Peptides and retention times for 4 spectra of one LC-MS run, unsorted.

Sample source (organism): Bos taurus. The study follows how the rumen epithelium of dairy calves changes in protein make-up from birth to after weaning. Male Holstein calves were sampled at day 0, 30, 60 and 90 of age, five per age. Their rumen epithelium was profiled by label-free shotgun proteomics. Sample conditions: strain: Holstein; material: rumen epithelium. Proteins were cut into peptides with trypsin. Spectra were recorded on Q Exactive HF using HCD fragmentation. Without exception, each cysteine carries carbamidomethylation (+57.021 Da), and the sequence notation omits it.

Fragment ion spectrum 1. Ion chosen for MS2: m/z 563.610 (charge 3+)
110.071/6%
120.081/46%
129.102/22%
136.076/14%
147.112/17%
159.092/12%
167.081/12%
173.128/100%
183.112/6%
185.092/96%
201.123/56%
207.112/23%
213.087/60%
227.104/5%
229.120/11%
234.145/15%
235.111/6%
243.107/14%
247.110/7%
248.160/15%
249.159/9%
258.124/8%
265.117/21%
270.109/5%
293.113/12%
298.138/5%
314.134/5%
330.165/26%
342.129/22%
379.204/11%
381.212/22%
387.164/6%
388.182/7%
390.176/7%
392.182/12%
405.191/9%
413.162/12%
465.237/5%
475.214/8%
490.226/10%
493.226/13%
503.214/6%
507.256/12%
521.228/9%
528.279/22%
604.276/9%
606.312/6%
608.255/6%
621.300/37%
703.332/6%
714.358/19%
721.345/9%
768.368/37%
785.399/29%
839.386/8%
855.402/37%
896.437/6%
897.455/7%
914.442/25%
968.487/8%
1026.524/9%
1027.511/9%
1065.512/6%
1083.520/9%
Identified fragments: y1 +K = 147.112; y2 +T = 248.160; y3 +M = 379.204; y4 +Q = 507.256; y5 +N = 621.300; y6 +F = 768.368; y7 +S = 855.402; y8 +L = 968.487; y9 +D = 1083.520; b2 +SL = 201.123; b3 +E = 330.165; b4 +Y = 493.226; b5 +L = 606.312; b6 +D = 721.345; y1-H2O = 129.102; y4-NH3 = 490.226; y5-NH3 = 604.276; y9-H2O = 1065.512; b2-H2O = 183.112; b4-H2O = 475.214; b6-H2O = 703.332; a2 = 173.128; a4 = 465.237; internal-LD = 229.120; internal-NQ = 243.107; internal-EY-CO = 265.117; internal-EY = 293.113; internal-FNQ = 390.176; internal-YLD = 392.182; imm F = 120.081; imm Y = 136.076
Interpretation: SLEYLDLSFNQMTK
Estimated confidence: very high
Other contenders: none
Elution time: 53.1 minutes

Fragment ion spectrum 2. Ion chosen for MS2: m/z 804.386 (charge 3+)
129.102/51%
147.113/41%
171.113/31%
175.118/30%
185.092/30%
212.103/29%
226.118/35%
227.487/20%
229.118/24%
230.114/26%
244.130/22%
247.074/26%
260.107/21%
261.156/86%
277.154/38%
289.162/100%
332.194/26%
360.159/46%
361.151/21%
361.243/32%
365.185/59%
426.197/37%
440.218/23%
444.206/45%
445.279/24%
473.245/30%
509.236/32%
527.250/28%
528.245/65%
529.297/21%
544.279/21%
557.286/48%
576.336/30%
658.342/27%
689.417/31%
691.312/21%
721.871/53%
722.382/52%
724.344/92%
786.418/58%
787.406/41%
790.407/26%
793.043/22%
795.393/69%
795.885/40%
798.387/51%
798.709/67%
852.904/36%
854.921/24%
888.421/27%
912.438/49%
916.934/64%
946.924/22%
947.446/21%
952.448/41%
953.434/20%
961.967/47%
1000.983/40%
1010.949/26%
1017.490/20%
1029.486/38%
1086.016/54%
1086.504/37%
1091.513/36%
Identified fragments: y1 +K = 147.113; y2 +N = 261.156; y12²⁺ = 721.871; y13²⁺ +H = 790.407; y14²⁺ +E = 854.921; y15²⁺ +D = 912.438; y16²⁺ +V = 961.967; y18²⁺ +MQ = 1091.513; b2 +QT = 230.114; b3 +M = 361.151; b12²⁺ = 724.344; y1-H2O = 129.102; y2-NH3 = 244.130; y8-NH3 = 947.446; y17-NH3²⁺ = 1017.490; b2-H2O = 212.103; b16-NH3²⁺ = 946.924; b17-NH3²⁺ = 1010.949; precursor-H2O³⁺ = 798.387; precursor-NH3³⁺ = 798.709
Interpretation: QTMQVDEHPRPQTTMEQLNK
Estimated confidence: very high
Other contenders: none
Elution time: 21.1 minutes

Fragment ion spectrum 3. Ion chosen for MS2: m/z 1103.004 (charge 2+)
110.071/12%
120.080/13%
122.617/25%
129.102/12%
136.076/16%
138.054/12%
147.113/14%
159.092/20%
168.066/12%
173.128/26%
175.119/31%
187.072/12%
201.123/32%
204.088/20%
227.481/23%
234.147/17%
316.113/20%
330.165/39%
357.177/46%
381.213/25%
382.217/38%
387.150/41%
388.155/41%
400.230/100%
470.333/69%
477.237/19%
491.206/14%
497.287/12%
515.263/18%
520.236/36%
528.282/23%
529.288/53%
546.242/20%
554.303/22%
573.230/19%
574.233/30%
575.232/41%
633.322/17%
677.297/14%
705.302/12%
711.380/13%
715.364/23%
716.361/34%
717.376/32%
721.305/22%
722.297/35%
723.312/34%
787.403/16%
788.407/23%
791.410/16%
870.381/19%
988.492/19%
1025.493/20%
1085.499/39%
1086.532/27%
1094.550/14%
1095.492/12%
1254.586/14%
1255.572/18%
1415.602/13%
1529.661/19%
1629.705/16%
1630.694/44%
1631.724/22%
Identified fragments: y1 +R = 175.119; y3 +PQ = 400.230; y4 +D = 515.263; y6 +YI = 791.410; y8 +SF = 1025.493; y11 +GGD = 1254.586; y14 +TNC = 1629.705; b2 +SL = 201.123; b3 +E = 330.165; b4 +F = 477.237; a2 = 173.128; imm F = 120.080; imm Y = 136.076
Interpretation: SLEFVTNCGGDSFYIDPQR
Estimated confidence: very high
Other contenders: none
Elution time: 50.3 minutes

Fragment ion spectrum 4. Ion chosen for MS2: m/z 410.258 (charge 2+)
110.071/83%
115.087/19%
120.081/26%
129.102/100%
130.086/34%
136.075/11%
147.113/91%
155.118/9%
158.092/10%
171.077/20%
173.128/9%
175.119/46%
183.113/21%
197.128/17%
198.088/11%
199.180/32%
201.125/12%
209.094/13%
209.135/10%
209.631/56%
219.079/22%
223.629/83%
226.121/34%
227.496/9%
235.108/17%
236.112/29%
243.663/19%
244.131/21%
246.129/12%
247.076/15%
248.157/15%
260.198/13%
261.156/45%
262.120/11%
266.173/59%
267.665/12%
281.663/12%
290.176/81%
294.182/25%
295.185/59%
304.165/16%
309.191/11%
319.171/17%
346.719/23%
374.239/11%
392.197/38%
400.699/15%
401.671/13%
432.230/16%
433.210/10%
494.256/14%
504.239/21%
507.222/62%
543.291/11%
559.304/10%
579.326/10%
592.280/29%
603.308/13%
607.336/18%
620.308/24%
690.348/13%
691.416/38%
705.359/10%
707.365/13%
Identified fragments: y1 +K = 147.113; y2 +I = 260.198; y3 +N = 374.239; y4²⁺ +F = 261.156; y6 +AV = 691.416; y1-H2O = 129.102; y1-NH3 = 130.086; b2-NH3 = 183.113; b5-NH3 = 543.291; imm F = 120.081
Interpretation: KAVFNIK
Estimated confidence: very high
Other contenders: none
Elution time: 16.4 minutes